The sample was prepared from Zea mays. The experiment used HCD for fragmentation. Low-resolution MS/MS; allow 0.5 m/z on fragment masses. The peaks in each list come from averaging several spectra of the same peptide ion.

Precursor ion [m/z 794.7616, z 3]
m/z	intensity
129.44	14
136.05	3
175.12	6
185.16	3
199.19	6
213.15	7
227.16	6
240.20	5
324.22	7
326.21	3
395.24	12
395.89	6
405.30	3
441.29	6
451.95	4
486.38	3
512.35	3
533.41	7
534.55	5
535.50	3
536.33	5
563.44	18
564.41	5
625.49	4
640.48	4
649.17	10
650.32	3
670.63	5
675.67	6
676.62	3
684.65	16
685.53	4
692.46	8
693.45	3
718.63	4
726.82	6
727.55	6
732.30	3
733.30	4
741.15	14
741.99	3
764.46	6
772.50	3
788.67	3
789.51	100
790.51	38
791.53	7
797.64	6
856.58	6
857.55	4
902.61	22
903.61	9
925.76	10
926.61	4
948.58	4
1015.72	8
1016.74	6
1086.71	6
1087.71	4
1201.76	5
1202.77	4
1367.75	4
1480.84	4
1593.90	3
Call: KFEKPPEPDLDALLPEGFLAR
Est. probability: 99%
Not ruled out: nothing close
Elemental formula: C111H172N26O32
Theoretical neutral mass: 2381.2631 Da
Intensity explained: 67%
Ion assignments:
175.12 → y1
405.30 → b3
451.95 → y8 2+
533.41 → b4
563.44 → y5
564.41 → y5 M+1
649.17 → b11 2+ or y12-H2O 2+
684.65 → b12 2+
692.46 → y6
693.45 → y6 M+1
727.55 → b6
741.15 → b13 2+
772.50 → y7-NH3
789.51 → y7
790.51 → y7 M+1
797.64 → b14 2+
856.58 → b7
857.55 → b7 M+1
902.61 → y8
903.61 → y8 M+1
925.76 → y17 2+
1015.72 → y9
1016.74 → y9 M+1
1086.71 → y10
1087.71 → y10 M+1
1201.76 → y11
1202.77 → y11 M+1
1367.75 → b12
1480.84 → b13
1593.90 → b14